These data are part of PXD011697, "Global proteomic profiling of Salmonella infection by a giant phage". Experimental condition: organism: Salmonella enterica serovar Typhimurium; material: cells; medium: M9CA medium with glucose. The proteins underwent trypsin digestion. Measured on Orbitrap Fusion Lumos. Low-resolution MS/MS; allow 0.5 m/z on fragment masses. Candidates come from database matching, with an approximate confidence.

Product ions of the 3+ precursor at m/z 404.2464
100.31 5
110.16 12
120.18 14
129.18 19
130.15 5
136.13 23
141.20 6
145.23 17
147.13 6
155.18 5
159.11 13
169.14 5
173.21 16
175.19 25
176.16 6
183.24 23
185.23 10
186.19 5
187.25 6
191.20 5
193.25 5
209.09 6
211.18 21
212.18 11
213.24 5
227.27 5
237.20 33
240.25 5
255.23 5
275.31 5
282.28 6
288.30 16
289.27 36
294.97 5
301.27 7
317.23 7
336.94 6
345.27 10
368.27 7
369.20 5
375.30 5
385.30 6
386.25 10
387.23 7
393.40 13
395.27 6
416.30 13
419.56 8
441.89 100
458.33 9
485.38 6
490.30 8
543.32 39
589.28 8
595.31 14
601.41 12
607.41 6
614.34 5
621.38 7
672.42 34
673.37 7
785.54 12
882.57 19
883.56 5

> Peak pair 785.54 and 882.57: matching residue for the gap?
Gap of 97.03 observed, consistent with residue mass 97.05 for proline (P).

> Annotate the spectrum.
441.89 y8++ | 672.42 y6+ | 175.19 y1+ | 882.57 y8+ | 145.23 a2+ | 173.21 b2+ | 159.11 y3++ | 393.40 y7++ | 416.30 y4+ | 601.41 y5+ | 785.54 y7+ | 317.23 y3+ | 673.37 y6+ M+1 | 336.94 y6++ | 883.56 y8+ M+1 | 155.18 b2-H2O+

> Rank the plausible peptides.
ATGVPLAK[+57.0215]VAAR
How sure: 90%

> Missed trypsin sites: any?
No missed cleavages.